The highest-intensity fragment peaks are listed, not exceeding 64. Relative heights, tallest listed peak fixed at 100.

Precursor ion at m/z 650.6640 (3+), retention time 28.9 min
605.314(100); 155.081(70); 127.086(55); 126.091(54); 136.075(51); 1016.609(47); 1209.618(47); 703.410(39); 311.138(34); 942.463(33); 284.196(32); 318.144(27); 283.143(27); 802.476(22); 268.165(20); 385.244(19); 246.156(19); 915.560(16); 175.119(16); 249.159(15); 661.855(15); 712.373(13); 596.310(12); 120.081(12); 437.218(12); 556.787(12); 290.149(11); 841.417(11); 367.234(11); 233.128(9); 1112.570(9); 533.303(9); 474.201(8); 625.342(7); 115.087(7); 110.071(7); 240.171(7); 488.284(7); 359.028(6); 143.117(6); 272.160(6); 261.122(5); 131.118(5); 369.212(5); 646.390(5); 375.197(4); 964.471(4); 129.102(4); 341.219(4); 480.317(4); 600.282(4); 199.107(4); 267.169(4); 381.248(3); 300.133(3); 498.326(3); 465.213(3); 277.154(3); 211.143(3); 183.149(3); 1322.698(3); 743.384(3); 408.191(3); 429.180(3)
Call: GPYFYLPK(+42.01)TESHLEAR (prob. 0.99)
Bond coverage: 14 of 15
Protein: Malate synthase (aceB1, Q9RKU9)
Location: 211-226
Neutral mass: 1948.970 Da
Order not fixed by the main ion series: G1-P2
Assignments: [(175.119, "y1"), (246.156, "y2"), (375.197, "y3"), (488.284, "y4"), (625.342, "y5"), (712.373, "y6"), (841.417, "y7"), (942.463, "y8"), (1112.570, "y9"), (556.787, "y9²⁺"), (1209.618, "y10"), (605.314, "y10²⁺"), (1322.698, "y11"), (661.855, "y11²⁺"), (743.384, "y12²⁺"), (155.081, "b2"), (318.144, "b3"), (465.213, "b4"), (596.310, "y10-H2O²⁺"), (300.133, "b3-H2O"), (127.086, "a2"), (290.149, "a3"), (437.218, "a4"), (183.149, "internal-LP-CO"), (211.143, "internal-LP"), (233.128, "internal-PY-CO"), (240.171, "internal-PK(+42.01)-CO"), (249.159, "internal-YL-CO"), (261.122, "internal-PY"), (268.165, "internal-PK(+42.01)"), (272.160, "internal-K(+42.01)T"), (277.154, "internal-YL"), (283.143, "internal-YF-CO"), (311.138, "internal-YF"), (369.212, "internal-PK(+42.01)T"), (381.248, "internal-LPK(+42.01)"), (408.191, "internal-PYF"), (474.201, "internal-YFY"), (110.071, "Imm-H"), (120.081, "Imm-F"), (126.091, "Imm-K(ac)-NH3"), (136.075, "Imm-Y"), (143.117, "Imm-K(ac)")]

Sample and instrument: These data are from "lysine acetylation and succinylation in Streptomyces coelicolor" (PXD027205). The analysed material came from Streptomyces coelicolor. Sample details: strain: M145; material: mycelium cells; medium: TSB with 50 mM glucose; time: log phase, 2 days. The proteins had been digested by trypsin. Instrument = Q Exactive HF-X; fragmentation = HCD.